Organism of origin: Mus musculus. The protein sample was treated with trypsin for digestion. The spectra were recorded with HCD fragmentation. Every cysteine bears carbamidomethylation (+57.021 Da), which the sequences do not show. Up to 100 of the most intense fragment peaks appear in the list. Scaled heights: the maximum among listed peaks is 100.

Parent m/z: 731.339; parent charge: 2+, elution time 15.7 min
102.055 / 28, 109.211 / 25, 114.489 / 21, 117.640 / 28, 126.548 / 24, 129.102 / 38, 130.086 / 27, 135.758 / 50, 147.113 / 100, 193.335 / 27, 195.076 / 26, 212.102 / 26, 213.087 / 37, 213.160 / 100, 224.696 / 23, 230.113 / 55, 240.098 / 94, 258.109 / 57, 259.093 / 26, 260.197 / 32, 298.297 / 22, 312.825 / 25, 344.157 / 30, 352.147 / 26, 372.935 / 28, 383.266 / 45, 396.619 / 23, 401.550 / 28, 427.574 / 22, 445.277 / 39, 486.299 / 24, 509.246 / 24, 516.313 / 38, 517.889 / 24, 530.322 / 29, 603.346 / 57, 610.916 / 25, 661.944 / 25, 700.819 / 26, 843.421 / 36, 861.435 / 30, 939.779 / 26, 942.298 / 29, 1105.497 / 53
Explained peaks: y1 = 147.113, y2 = 260.197, y4 = 445.277, y5 = 516.313, y6 = 603.346, y8 = 861.435, y10 = 1105.497, b2 = 258.109, y1-18 = 129.102, y1-17 = 130.086, y8-18 = 843.421, b2-18 = 240.098, a2 = 230.113, internal-SAGQ = 344.157, imm E = 102.055
Putative peptide: QEVEDEESAGQLK - 0.99
Mods: none
Chemical formula: C59H96N16O27
Calculated monoisotopic mass: 1460.6631 Da
Matched intensity: 45%
Bonds covered: 8 of 12
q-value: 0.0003
Order not shown by the fragments: Q1-E2, E4-D5, G10-Q11